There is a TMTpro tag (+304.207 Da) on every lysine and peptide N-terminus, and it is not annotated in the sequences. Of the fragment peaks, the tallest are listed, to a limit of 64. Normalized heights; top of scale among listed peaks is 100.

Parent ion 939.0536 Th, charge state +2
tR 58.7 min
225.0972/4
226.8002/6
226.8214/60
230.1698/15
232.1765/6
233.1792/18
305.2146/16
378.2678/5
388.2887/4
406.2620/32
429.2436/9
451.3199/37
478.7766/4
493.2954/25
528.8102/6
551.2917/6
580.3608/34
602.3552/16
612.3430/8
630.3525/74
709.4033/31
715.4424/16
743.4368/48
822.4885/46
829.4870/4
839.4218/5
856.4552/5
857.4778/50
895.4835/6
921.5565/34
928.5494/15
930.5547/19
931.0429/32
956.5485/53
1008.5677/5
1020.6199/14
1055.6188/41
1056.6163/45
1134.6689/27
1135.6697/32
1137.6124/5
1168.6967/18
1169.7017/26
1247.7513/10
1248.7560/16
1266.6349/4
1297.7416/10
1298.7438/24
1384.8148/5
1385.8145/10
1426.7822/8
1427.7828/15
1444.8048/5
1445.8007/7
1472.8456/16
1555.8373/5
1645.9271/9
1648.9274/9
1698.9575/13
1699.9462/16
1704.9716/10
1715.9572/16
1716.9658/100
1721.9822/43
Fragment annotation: {"451.3199": "y(1) +K", "580.3608": "y(2) +E", "709.4033": "y(3) +E", "822.4885": "y(4) +L", "921.5565": "y(5) +V", "1020.6199": "y(6) +V", "1134.6689": "y(7) +N", "1247.7513": "y(8) +I", "1384.8148": "y(9) +H", "406.2620": "b(1) +T", "493.2954": "b(2) +S", "630.3525": "b(3) +H", "743.4368": "b(4) +I", "857.4778": "b(5) +N", "429.2436": "b(5)++", "956.5485": "b(6) +V", "478.7766": "b(6)++", "1055.6188": "b(7) +V", "1168.6967": "b(8) +L", "1297.7416": "b(9) +E", "1426.7822": "b(10) +E", "612.3430": "b(3)-H2O", "378.2678": "a(1)", "602.3552": "a(3)", "715.4424": "a(4)", "829.4870": "a(5)", "928.5494": "a(6)", "225.0972": "int SH", "305.2146": "whole tag", "1056.6163": "b(7) 13C", "1135.6697": "y(7) 13C"}
Likeliest peptide: TSHINVVLEEK
Reliability: very high, 99%
Theoretical neutral mass: 1876.0915 Da
Mass error: +0.6 ppm
Share of listed intensity explained: 59%
Bonds covered: 10 of 10
Protein's organism: Bdellovibrio bacteriovorus
Stretches of unproven order: none

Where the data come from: The sample material stems from Bdellovibrio bacteriovorus HD100. Digestion of the proteins employed trypsin. The mass spectrometer was Orbitrap Fusion Lumos.